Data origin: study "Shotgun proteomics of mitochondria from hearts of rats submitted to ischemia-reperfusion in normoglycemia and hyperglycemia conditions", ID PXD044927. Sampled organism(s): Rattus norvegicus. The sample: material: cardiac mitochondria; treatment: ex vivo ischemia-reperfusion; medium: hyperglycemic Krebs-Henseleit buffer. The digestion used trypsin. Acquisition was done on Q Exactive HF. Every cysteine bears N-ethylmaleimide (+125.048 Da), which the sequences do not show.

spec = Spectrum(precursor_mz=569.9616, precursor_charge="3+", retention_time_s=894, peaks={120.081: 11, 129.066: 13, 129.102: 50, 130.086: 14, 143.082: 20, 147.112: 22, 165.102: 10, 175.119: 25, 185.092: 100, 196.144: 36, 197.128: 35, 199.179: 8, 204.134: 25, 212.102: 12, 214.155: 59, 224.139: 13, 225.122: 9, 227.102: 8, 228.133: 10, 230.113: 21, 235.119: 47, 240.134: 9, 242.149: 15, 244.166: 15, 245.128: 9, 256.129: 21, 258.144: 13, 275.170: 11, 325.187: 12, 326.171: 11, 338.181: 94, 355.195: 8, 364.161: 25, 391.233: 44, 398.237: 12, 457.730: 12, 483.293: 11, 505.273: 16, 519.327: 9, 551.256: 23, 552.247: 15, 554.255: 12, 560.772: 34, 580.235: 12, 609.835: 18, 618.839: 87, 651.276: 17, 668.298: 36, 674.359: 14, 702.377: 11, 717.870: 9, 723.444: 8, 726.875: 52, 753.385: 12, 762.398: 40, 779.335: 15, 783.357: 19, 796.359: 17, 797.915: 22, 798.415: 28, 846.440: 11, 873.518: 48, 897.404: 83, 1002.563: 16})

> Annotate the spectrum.
147.112 y1 +K, 391.233 y3 +PF, 519.327 y4 +K, 873.518 y7 +PEK, 1002.563 y8 +E, 618.839 y10²⁺ +PH, 726.875 y12²⁺ +SE, 762.398 y13²⁺ +A, 797.915 y14²⁺ +A, 185.092 b2 +[Acetyl]-AA, 256.129 b3 +A, 129.102 y1-H2O, 130.086 y1-NH3, 609.835 y10-H2O²⁺, 674.359 y11-H2O²⁺, 717.870 y12-H2O²⁺, 753.385 y13-H2O²⁺, 228.133 a3, 212.102 int(AAS-H2O), 230.113 int(AAS), 355.195 int(PEK), 364.161 int(EPH), 483.293 int(PEKK), 120.081 immonium F, 798.415 y14²⁺ iso1

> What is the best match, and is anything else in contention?
[Acetyl]-AAASEPHEPEKKPFK
Assignment confidence: 99%
Runners-up: none in contention
Probable co-eluting peptide: QITQNTDYR (2+), giving 175.119 y1, 242.149 b2, 338.181 y2, 554.255 y4, 668.298 y5, 796.359 y6, 897.404 y7